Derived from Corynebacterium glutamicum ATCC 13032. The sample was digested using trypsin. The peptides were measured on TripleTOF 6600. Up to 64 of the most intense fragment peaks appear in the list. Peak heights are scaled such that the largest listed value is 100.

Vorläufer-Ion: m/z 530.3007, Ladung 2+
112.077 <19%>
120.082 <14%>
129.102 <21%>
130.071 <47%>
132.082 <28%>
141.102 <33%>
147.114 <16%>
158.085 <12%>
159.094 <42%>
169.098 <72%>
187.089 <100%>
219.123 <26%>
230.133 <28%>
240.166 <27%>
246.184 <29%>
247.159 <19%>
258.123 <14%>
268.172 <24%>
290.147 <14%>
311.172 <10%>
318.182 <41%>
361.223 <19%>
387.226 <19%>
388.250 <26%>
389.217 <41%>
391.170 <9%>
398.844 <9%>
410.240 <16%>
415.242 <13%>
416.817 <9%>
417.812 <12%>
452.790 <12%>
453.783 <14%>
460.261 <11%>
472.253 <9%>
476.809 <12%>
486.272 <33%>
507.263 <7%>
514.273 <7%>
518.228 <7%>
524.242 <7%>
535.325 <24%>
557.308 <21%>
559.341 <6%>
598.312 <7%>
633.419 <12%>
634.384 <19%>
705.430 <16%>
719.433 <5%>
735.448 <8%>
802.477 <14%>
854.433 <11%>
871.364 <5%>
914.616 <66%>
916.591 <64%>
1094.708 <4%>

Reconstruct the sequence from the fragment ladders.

With a charge of 2+, the precursor at m/z 530.3007 amounts to 1058.587 Da as a neutral molecule.

y ions in order from the C-terminus, measured from water plus a proton (19.018):
y1 147.114: +128.096 = K
y2 246.184: +99.070 = V
y4 388.250: +142.066 = a gap consistent with A + A
y5 535.325: +147.075 = F
y6 634.384: +99.059 = V
y7 705.430: +71.046 = A
y8 802.477: +97.047 = P
Step from the last y ion to MH+: 257.12 = maybe A + W, or E + Q; order not shown

Together the steps give [gap 257.12]PAVF[gap 142.066]VK, with each open stretch written as its mass.

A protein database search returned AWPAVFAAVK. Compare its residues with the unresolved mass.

257.12: AW, 257.116 by calculation
142.066: AA, 142.074 by calculation
Peptide mass: 1058.591 Da (calculated).

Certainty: firm, 99%
Annotated peaks:
120.082	immonium F
129.102	y1-H2O
147.114	y1
159.094	immonium W
230.133	a2
246.184	y2
258.123	b2
318.182	internal AVF
388.250	y4
389.217	internal AVFA
486.272	y9-NH3^2
507.263	b5-H2O
535.325	y5
557.308	internal PAVFAA
634.384	y6
705.430	y7
802.477	y8